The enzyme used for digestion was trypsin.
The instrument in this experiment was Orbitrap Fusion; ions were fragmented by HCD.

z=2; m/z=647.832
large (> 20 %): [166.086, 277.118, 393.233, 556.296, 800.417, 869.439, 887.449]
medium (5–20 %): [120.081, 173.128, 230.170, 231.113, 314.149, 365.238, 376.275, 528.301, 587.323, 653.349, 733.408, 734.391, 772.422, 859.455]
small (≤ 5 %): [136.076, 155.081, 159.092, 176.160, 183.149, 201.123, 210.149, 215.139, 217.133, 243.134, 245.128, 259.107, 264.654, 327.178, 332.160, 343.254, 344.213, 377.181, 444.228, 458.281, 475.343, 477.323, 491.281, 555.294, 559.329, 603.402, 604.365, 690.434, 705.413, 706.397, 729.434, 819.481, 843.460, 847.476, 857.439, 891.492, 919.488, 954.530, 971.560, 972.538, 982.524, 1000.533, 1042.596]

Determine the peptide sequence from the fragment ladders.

Precursor (2+) at m/z 647.832: neutral mass 1293.649 Da.

Reading from the N-terminal end, the b series starts at a proton (1.007):
b1 393.233: +392.226 = Y with the terminal +229.16
b2 556.296: +163.063 = Y
b3 653.349: +97.053 = P
b4 800.417: +147.068 = F
b5 887.449: +87.032 = S
b6 1000.533: +113.084 = L/I
Last b ion to MH+ minus water: 276.11 = maybe E + F; order not shown

Sequence with mass gaps: (tmt)-YYPFSL[276.11]. Leu and Ile weigh the same, so both are written L.

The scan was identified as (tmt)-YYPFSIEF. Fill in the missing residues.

276.11 Da is EF, whose residues add up to 276.111.
Whole peptide: calculated 1293.648 Da, measured 1293.649.

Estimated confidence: 0.99
Explained peaks: 120.081 immonium F | 136.076 immonium Y | 166.086 y1 | 173.128 internal-SI-CO | 201.123 internal-SI | 215.139 internal-IE-CO | 217.133 internal-PF-CO | 230.170 whole tag | 243.134 internal-IE | 245.128 internal-PF | 277.118 y2-H2O | 314.149 internal-PFS-H2O | 332.160 internal-PFS | 365.238 a1 | 393.233 b1 | 528.301 a2 | 556.296 b2 | 653.349 b3 | 772.422 a4 | 800.417 b4 | 859.455 a5 | 869.439 b5-H2O | 887.449 b5 | 972.538 a6 | 982.524 b6-H2O | 1000.533 b6